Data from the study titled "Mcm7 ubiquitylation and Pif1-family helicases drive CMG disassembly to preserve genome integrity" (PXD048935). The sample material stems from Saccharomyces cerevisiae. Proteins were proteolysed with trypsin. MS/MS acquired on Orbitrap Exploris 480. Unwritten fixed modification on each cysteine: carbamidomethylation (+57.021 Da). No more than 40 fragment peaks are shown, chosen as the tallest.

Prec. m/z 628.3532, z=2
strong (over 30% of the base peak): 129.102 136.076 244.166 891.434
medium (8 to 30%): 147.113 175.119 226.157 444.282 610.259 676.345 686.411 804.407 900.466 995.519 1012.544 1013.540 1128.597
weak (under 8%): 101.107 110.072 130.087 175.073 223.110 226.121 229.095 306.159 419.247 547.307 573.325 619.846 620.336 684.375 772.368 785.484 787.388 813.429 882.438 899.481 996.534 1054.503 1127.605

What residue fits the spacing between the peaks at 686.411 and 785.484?
Gap of 99.073 observed, consistent with residue mass 99.068 for valine (V).

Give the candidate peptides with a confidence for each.
KNNNVLESLPK
Reliability: 99%

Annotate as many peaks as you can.
147.113 (y_1); 244.166 (y_2); 444.282 (y_4); 573.325 (y_5); 686.411 (y_6); 785.484 (y_7); 1127.605 (y_10); 1012.544 (b_9); 129.102 (y_1-H2O); 130.087 (y_1-NH3); 226.157 (y_2-H2O); 996.534 (y_9-NH3); 226.121 (b_2-NH3); 882.438 (b_8-NH3); 995.519 (b_9-NH3); 101.107 (a_1); 619.846 (prec-NH3++)

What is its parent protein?
Protein DIA2 (DIA2, Q08496), residues 184 to 194.

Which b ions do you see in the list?
b9.

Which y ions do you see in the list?
y1, y2, y4, y5, y6, y7 and y10.